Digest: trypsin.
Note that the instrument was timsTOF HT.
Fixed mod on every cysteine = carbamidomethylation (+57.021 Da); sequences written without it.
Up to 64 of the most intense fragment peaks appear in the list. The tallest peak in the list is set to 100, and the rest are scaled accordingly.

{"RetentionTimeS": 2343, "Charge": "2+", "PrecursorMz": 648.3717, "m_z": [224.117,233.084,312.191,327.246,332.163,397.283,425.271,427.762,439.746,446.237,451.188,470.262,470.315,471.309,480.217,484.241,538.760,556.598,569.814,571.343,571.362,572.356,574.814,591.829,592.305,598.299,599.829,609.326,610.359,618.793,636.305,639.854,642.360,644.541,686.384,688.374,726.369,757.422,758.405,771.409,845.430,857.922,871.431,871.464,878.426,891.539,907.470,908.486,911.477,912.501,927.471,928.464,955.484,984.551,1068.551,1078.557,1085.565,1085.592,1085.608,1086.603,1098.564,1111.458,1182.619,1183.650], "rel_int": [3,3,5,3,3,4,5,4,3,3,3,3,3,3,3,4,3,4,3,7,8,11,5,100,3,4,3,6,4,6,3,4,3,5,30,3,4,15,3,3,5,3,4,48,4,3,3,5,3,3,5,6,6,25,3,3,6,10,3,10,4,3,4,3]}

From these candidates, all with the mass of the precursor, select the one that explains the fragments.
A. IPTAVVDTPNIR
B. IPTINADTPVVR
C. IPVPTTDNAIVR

B (IPTINADTPVVR).

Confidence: very high
Matched peaks:
- y4, 470.315
- y5, 571.362
- y6, 686.384
- y7, 757.422
- y8, 871.464
- y9, 984.551
- y10, 1085.592
- y11++, 591.829
- b3, 312.191
- b4, 425.271
- b6, 610.359
- y10-NH3, 1068.551
- a4, 397.283
- precursor-NH3++, 639.854
- y10 M+1, 1086.603